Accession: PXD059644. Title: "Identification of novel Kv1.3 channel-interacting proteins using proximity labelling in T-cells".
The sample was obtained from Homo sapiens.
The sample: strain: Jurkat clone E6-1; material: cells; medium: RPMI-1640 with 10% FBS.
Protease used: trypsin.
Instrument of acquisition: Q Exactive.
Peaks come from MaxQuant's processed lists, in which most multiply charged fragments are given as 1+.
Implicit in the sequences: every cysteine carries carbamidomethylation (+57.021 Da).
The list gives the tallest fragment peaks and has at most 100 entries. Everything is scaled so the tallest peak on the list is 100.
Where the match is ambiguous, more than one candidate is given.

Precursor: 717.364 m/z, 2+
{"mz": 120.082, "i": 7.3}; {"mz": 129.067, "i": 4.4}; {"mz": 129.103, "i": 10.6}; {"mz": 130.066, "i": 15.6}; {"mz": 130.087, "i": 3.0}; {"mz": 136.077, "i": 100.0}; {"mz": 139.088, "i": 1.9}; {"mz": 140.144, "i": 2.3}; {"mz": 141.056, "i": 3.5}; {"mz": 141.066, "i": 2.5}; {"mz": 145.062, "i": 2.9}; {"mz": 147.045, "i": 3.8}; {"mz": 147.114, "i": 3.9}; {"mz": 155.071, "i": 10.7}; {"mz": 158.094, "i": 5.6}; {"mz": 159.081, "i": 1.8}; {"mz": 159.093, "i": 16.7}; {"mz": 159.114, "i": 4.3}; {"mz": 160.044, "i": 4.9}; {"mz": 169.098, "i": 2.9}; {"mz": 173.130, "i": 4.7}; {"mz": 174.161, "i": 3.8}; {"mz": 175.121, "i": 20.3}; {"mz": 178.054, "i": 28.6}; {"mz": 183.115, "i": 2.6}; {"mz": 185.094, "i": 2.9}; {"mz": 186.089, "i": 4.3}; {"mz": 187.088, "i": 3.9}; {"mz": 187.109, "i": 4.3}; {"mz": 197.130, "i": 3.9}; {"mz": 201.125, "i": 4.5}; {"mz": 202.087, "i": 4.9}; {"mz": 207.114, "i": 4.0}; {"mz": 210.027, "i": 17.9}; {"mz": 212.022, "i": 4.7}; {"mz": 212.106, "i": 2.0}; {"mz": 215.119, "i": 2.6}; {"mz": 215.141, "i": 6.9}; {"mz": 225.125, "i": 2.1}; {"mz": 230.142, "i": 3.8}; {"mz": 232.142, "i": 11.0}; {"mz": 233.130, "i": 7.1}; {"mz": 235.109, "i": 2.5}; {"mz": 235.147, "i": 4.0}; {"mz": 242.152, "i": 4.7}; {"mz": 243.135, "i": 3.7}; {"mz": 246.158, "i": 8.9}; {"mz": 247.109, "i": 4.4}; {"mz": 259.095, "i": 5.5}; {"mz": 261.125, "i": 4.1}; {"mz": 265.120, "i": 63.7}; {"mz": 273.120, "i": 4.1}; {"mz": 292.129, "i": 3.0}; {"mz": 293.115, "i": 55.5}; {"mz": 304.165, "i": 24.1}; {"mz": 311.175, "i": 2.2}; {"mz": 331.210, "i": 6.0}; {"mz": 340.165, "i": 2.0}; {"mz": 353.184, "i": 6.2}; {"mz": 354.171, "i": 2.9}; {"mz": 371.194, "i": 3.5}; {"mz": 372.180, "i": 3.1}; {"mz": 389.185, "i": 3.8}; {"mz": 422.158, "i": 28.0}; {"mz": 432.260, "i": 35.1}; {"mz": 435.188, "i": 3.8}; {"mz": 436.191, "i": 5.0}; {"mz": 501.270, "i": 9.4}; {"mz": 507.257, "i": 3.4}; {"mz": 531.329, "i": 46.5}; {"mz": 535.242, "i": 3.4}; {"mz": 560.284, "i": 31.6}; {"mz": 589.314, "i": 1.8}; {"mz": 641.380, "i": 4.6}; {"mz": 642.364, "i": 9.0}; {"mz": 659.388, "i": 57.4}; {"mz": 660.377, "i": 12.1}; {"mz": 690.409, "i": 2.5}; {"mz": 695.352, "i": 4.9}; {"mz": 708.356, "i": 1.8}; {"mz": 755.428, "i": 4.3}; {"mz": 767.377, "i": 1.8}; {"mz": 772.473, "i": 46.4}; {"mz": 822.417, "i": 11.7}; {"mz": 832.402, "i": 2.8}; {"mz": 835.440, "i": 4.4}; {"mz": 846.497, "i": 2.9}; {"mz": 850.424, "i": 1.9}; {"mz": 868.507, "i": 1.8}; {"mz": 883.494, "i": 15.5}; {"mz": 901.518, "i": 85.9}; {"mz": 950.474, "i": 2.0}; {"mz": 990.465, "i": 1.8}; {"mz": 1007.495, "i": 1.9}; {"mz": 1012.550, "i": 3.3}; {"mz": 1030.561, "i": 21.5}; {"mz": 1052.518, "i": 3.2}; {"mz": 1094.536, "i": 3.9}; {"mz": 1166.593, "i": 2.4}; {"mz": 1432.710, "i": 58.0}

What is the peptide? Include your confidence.
RCSEELVKQER (95%)

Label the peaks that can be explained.
y1-NH3 = 158.09 | y1 = 175.12 | y2 = 304.17 | int(EEL-H2O) = 354.17 | int(EEL) = 372.18 | y5-H2O = 641.38 | y5-NH3 = 642.36 | y5 = 659.39 | precursor-H2O²⁺ = 708.36 | y6 = 772.47 | y7 = 901.52 | y8-H2O = 1012.55 | y8 = 1030.56

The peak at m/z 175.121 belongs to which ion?
The peak at m/z 175.121 is the ion y1, which here means the last residue (R), charge 1+.